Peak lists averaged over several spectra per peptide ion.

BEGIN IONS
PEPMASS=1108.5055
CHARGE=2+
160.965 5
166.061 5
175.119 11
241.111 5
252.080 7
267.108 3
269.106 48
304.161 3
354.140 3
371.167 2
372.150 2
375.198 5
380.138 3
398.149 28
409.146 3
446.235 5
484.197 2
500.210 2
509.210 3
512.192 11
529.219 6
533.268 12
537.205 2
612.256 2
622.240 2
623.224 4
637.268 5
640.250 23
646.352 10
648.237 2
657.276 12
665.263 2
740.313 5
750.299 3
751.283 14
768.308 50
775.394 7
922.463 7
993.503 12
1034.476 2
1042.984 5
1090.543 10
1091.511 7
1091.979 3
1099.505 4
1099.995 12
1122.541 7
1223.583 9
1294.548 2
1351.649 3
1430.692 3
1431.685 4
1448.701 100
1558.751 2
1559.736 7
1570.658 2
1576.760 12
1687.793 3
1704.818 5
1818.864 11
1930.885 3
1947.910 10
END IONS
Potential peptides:
  MHENQQPQTEAFELSAAER (prob. 0.99)
Cleavages seen: 18 of 18
From protein: NADH-quinone oxidoreductase subunit E (nuoE, P0AFD1)
Annotated peaks: y1 = 175.119 | a2 = 241.111 | int(HE) = 267.108 | b2 = 269.106 | y2 = 304.161 | int(ENQ-H2O) = 354.140 | int(NQQ) = 371.167 | int(ENQ) = 372.150 | y3 = 375.198 | b3-H2O = 380.138 | b3 = 398.149 | y4 = 446.235 | a4 = 484.197 | int(ENQQ) = 500.210 | int(HENQ) = 509.210 | b4 = 512.192 | y5 = 533.268 | b10++ = 612.256 | b5-H2O = 622.240 | b5-NH3 = 623.224 | b5 = 640.250 | y6 = 646.352 | a6 = 740.313 | b6-H2O = 750.299 | b6-NH3 = 751.283 | b6 = 768.308 | y7 = 775.394 | y8 = 922.463 | y9 = 993.503 | y18-NH3++ = 1034.476 | y18++ = 1042.984 | p-H2O++ = 1099.505 | p-NH3++ = 1099.995 | y10 = 1122.541 | y11 = 1223.583 | b11 = 1294.548 | y12 = 1351.649 | y13-H2O = 1430.692 | y13-NH3 = 1431.685 | y13 = 1448.701 | y14-H2O = 1558.751 | y14-NH3 = 1559.736 | b13 = 1570.658 | y14 = 1576.760 | y15-NH3 = 1687.793 | y15 = 1704.818 | y16 = 1818.864 | y17-NH3 = 1930.885 | y17 = 1947.910

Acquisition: The sample was sourced from Escherichia coli. Fragmentation used: HCD.